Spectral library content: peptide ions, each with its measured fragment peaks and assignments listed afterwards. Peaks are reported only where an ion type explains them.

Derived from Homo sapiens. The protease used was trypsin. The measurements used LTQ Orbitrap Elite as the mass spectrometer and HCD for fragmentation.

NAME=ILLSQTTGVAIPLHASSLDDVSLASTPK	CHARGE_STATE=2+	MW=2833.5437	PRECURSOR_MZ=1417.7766
m/z (Th)	abundance	label
199.180	13	a2+
227.175	28	b2+
244.165	53	y2+
329.181	12	int. LSQ
345.212	17	y3+
432.246	14	y4+
503.282	20	y5+
656.396	11	b6+
703.400	19	y7+
802.463	24	y8+
869.449	14	y17++
895.530	12	b9-H2O+
913.543	14	b9+
917.495	19	y9+
966.561	15	b10-H2O+
984.571	23	b10+
1319.660	21	y13+
1409.286	12	parent-NH3++
1527.776	16	y15+
1737.902	100	y17+
1921.995	13	y19+
Assignment confidence: very strong

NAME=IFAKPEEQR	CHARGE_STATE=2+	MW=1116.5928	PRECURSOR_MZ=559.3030
m/z (Th)	abundance	label
120.081	16	immonium F
175.118	17	y1+
200.139	23	int. AK
233.164	27	a2+
261.159	19	b2+
303.176	14	y2+
393.709	8	y6++
429.226	5	y7++
432.219	6	y3+
502.760	12	y8++
658.314	100	y5+
786.407	13	y6+
857.444	43	y7+
1004.517	7	y8+
Assignment confidence: very strong

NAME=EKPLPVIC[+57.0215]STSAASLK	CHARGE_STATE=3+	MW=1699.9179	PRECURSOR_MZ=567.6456
m/z (Th)	abundance	label
129.102	99	y1-H2O+
130.086	31	y1-NH3+
133.043	44	immonium C(cam)
147.113	64	y1+
169.133	42	int. PV-CO
183.149	37	int. PL-CO
197.128	47	int. PV
211.144	30	int. PL
240.133	42	b2-H2O+
258.143	54	b2+
260.196	20	y2+
347.229	30	y3+
407.265	35	int. PLPV
418.265	29	y4+
450.271	31	b4-H2O+
468.281	22	b4+
489.304	25	y5+
576.333	55	y6+
646.389	56	b6-H2O+
677.382	52	y7+
759.482	39	b7-H2O+
764.413	100	y8+
924.445	89	y9+
1037.534	22	y10+
Assignment confidence: very strong

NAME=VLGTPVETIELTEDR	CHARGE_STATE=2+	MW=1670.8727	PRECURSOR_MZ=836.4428
m/z (Th)	abundance	label
159.076	9	int. GT
169.133	24	int. PV-CO
175.119	21	y1+
185.165	47	a2+
197.128	19	int. PV
213.159	43	b2+
254.149	5	int. LGT-H2O
270.180	20	b3+
272.160	5	int. LGT
290.145	10	y2+
326.170	16	int. PVE
371.229	9	b4+
427.218	8	int. TPVE
520.234	11	y4+
633.317	15	y5+
651.333	15	y11++
721.358	8	y13-H2O++
762.361	22	y6+
875.445	17	y7+
976.493	31	y8+
1105.535	42	y9+
1204.602	15	y10+
1301.657	100	y11+
1459.727	19	y13+
Assignment confidence: very strong

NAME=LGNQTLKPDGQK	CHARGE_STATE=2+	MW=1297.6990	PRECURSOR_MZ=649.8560
m/z (Th)	abundance	label
129.102	63	y1-H2O+
130.086	18	y1-NH3+
147.113	39	y1+
258.143	14	y2-NH3+
285.155	20	b3+
332.192	37	y3+
526.261	24	y5-H2O+
544.271	100	y5+
593.317	19	y11++
672.366	23	y6+
785.449	23	y7+
886.497	25	y8+
Assignment confidence: very strong